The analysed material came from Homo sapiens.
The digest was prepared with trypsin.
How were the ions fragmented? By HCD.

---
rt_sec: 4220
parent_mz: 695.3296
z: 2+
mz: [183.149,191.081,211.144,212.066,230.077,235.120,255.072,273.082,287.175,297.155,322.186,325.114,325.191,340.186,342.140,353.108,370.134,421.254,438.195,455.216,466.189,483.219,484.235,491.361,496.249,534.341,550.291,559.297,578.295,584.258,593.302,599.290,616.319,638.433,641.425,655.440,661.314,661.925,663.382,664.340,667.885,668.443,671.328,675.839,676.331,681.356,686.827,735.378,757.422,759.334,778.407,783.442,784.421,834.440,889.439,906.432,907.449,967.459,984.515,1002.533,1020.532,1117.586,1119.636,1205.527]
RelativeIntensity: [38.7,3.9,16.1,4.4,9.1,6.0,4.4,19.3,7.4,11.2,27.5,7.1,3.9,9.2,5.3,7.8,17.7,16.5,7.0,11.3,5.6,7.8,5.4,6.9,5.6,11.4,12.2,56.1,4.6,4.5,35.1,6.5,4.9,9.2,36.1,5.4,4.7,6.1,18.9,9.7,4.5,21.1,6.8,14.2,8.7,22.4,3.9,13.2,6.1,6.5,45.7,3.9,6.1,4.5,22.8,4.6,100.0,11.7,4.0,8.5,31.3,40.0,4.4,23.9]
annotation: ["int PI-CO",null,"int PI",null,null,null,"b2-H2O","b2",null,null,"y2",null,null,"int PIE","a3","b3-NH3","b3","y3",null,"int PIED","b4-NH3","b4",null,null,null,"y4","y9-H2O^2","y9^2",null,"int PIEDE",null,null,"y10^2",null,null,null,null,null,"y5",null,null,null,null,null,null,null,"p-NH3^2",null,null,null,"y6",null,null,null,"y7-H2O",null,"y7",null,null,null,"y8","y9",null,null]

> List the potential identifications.
1. [Carbamyl]-DNPIEDELVFR, 0.90

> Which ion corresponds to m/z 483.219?
Identity of m/z 483.219: b4 - the first 4 residues (DNPI), charge 1+.

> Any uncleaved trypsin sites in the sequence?
None were missed.

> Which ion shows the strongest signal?
The peak at m/z 907.449 comes from y7, that is, the last 7 residues (EDELVFR), charge 1+.

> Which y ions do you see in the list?
y2, y3, y4, y5, y6, y7, y8, y9 and y10.